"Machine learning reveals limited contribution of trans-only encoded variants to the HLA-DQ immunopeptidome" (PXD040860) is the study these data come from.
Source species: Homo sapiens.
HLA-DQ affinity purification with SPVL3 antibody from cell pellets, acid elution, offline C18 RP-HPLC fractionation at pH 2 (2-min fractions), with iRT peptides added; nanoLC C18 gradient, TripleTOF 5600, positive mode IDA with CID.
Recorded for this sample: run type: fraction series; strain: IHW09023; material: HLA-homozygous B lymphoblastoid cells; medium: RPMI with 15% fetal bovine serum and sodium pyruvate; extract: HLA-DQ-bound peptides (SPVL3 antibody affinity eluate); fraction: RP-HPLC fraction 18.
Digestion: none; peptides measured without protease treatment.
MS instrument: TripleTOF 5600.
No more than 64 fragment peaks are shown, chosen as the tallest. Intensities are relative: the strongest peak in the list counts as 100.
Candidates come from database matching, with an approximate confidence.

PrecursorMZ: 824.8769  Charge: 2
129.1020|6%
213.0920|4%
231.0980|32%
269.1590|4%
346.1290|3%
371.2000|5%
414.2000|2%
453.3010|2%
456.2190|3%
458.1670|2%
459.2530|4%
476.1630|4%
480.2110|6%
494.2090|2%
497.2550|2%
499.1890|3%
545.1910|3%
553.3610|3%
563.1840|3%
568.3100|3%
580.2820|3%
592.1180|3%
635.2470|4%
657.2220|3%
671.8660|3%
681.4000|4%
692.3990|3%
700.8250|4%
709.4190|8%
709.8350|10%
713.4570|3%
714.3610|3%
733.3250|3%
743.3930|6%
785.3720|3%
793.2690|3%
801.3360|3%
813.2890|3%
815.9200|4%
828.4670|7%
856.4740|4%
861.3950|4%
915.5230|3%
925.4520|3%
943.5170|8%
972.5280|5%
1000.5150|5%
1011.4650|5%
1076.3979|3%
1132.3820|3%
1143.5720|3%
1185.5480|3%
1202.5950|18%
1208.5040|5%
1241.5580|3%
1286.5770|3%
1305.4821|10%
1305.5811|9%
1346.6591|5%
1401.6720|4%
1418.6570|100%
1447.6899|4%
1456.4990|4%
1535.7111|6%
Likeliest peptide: LPQRDVFSGSDTDPD
Reliability: firm
Modifications: none
Molecular formula: C69H105N19O28
Explained intensity: 62%
Bond coverage: 8 of 14
Source protein: Multifunctional procollagen lysine hydroxylase and glycosyltransferase LH3 (PLOD3, O60568)
Position in protein: 476-490
Species: Homo sapiens
Residues whose order the peaks leave open: P2-V6, S10-D11, P14-D15
Assignments:
213.0920: y2-H2O
231.0980: y2
346.1290: y3
497.2550: internal-PQRD
681.4000: a6
692.3990: b6-NH3
700.8250: b13-H2O++
709.4190: b6
709.8350: b13++
743.3930: internal-PQRDVF
793.2690: y8
828.4670: a7
856.4740: b7
915.5230: a8
943.5170: b8
972.5280: a9
1000.5150: b9
1185.5480: b11-NH3
1202.5950: b11
1286.5770: b12-NH3
1401.6720: b13-NH3
1418.6570: b13
1535.7111: y14